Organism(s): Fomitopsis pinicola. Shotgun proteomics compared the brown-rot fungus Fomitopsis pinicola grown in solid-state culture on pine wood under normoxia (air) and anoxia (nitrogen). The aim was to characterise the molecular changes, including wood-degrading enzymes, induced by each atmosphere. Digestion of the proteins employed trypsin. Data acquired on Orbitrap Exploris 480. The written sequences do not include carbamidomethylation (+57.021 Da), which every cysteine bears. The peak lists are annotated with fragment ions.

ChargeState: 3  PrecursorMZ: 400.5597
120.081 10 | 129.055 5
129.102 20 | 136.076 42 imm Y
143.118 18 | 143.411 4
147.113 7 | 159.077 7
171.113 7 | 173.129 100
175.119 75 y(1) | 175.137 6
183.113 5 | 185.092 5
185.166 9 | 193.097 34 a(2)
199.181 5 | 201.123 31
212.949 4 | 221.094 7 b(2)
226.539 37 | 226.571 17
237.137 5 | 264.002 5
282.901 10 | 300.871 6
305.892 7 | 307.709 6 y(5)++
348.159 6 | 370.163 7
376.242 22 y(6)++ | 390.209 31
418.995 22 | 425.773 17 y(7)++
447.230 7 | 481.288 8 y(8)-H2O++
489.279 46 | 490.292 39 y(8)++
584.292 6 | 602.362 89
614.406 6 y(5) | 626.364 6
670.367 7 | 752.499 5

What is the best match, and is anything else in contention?
GYEVHGIIRR (prob. 0.99)

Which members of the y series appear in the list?
y1, y5, y6, y7 and y8.

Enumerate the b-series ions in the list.
b2.